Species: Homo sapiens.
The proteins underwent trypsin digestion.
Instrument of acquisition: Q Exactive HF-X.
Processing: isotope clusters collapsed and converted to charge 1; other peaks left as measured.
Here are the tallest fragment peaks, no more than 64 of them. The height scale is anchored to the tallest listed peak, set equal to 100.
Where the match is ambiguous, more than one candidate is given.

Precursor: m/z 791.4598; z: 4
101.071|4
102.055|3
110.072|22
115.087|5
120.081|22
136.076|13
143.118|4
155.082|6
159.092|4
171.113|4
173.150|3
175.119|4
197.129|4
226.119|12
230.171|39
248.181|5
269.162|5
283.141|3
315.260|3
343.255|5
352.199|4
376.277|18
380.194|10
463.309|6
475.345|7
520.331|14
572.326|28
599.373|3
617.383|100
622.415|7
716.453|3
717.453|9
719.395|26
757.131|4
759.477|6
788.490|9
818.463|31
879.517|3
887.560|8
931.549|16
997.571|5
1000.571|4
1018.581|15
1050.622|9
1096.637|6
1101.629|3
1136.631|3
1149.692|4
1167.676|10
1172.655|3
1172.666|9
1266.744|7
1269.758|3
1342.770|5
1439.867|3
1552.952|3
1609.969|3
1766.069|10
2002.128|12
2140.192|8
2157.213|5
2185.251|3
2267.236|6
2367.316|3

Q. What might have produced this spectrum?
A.
1) [TMT6plex]-INDFVLSPGPQPYK[TMT6plex]VAVYVPGSK[TMT6plex] [high, 99%]

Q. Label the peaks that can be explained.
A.
376.277,y1
463.309,y2
520.331,y3
617.383,y4
716.453,y5
879.517,y6
1766.069,y12
343.255,b1
572.326,b3
719.395,b4
818.463,b5
931.549,b6
1018.581,b7
1172.655,b9
2185.251,b16
599.373,y4-H2O
1000.571,b7-H2O
315.260,a1
143.118,int VA-CO
155.082,int PG
171.113,int VA
197.129,int VP
226.119,int PQ
283.141,int GPQ
380.194,int PGPQ
717.453,int PYK[TMT6plex]V
788.490,int PYK[TMT6plex]VA
887.560,int PYK[TMT6plex]VAV
101.071,imm(Q)
120.081,imm(F)
136.076,imm(Y)
230.171,cleaved tag